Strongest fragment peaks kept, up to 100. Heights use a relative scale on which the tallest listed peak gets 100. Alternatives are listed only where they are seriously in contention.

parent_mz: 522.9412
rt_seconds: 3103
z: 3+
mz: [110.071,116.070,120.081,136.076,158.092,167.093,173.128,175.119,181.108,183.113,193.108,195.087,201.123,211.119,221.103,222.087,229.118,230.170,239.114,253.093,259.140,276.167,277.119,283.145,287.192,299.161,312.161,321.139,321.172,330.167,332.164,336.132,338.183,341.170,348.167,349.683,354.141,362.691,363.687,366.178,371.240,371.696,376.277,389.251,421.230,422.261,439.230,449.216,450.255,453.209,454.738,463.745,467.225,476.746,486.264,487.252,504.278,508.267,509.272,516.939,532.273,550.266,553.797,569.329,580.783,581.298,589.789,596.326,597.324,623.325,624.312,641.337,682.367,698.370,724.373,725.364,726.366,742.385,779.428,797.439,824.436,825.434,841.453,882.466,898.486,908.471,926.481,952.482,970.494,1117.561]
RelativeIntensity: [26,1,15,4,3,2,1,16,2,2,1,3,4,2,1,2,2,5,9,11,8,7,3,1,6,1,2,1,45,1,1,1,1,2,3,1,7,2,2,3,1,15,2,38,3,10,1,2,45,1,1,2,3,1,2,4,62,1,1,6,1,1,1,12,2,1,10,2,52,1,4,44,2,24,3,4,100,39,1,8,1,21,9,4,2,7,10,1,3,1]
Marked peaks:
175.119,y1
276.167,y2
389.251,y3
504.278,y4
641.337,y5
321.172,y5++
742.385,y6
371.696,y6++
841.453,y7
421.230,y7++
970.494,y8
1117.561,y9
287.192,b1
450.255,b2
597.324,b3
726.366,b4
825.434,b5
926.481,b6
532.273,b7++
589.789,b8++
158.092,y1-NH3
259.140,y2-NH3
371.240,y3-H2O
486.264,y4-H2O
487.252,y4-NH3
623.325,y5-H2O
624.312,y5-NH3
724.373,y6-H2O
725.364,y6-NH3
362.691,y6-H2O++
952.482,y8-H2O
476.746,y8-H2O++
908.471,b6-H2O
580.783,b8-H2O++
422.261,a2
569.329,a3
698.370,a4
797.439,a5
898.486,a6
516.939,prec-H2O+++
173.128,internal VT-CO
183.113,internal VT-H2O
201.123,internal VT
211.119,internal TH-CO
221.103,internal TH-H2O
229.118,internal EV
239.114,internal TH
253.093,internal HD
277.119,internal FE
330.167,internal EVT
336.132,internal THD-H2O
338.183,internal VTH
354.141,internal THD
366.178,internal HDI
453.209,internal VTHD
467.225,internal EVTH
110.071,Imm-H
120.081,Imm-F
136.076,Imm-Y
230.170,whole tag
Sequences that fit: {"[TMT6plex]-GYFEVTHDITR": "99%"}
Mods: a TMT 6/10/11-plex tag on the N-terminus | Molecular formula: C68[13C]4H108N17[15N]O21 | Monoisotopic mass: 1565.8041 Da | Precursor error: -1.5 ppm | Backbone bonds with an ion: 10 of 10 | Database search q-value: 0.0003 | Order not fixed by the main ion series: none

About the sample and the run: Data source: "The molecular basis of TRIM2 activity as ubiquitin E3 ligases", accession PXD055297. Organisms in this study: Homo sapiens and Mus musculus. Recorded for this sample: method: TMT isobaric labelling, high pH reversed-phase fractionation, nanoLC-MS/MS DDA; fraction: fraction 10. Protein cleavage by trypsin. Fragmentation: HCD.